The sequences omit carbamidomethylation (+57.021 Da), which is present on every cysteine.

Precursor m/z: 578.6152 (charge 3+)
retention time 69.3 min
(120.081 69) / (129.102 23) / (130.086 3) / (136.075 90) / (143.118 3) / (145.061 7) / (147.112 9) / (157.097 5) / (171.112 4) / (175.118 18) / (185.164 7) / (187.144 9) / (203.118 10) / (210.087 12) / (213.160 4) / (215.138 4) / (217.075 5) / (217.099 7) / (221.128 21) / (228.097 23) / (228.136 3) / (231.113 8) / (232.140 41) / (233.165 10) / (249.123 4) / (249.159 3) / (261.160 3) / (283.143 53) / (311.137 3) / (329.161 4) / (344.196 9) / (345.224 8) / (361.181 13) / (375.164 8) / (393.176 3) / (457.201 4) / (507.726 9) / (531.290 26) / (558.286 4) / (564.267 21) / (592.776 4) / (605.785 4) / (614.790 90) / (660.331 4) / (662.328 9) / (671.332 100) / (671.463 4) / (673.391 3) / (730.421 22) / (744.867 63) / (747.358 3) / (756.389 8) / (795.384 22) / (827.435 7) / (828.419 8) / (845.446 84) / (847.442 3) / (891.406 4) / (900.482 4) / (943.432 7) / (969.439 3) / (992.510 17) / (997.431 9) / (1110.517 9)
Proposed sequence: unassigned

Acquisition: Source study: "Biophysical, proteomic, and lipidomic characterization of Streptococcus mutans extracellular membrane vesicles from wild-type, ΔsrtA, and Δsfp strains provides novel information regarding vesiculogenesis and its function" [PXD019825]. The sample was obtained from Streptococcus mutans serotype C. Sample conditions: material: cytoplasmic membrane; medium: Terleckyj defined medium; genotype: srtA deletion. The protease here was trypsin. For these measurements the instrument was Q Exactive HF.